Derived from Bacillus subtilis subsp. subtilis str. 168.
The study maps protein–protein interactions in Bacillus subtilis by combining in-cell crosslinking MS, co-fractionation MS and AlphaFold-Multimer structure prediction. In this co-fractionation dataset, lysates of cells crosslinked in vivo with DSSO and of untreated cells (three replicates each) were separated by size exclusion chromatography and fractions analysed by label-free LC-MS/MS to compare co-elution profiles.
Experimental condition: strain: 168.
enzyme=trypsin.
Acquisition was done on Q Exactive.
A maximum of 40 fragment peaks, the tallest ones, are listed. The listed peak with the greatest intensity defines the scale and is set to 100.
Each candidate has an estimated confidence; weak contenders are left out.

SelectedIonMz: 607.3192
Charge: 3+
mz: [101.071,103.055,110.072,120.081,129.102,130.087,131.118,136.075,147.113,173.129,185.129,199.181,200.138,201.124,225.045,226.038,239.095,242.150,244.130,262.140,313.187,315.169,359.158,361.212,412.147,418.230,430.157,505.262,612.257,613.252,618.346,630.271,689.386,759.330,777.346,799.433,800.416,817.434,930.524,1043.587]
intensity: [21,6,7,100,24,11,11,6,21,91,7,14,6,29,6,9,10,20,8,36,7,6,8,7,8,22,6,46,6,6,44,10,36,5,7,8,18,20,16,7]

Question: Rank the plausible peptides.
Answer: TVEDNAFLLQAISGVDK (confidence 99%)

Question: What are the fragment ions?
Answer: {"120.081": "imm(F)", "173.129": "a2", "505.262": "y5", "618.346": "y6", "689.386": "y7", "262.140": "y2", "201.124": "b2", "129.102": "y1-H2O", "418.230": "y4", "101.071": "imm(Q)", "147.113": "y1", "242.150": "internal-LQ", "817.434": "y8", "800.416": "y8-NH3", "930.524": "y9", "130.087": "y1-NH3", "630.271": "b6", "359.158": "internal-SGVD", "244.130": "y2-H2O", "799.433": "y8-H2O", "313.187": "internal-LQA", "777.346": "b7", "361.212": "y3", "185.129": "internal-AI", "613.252": "b6-NH3", "430.157": "internal-EDNA", "612.257": "b6-H2O", "759.330": "b7-H2O"}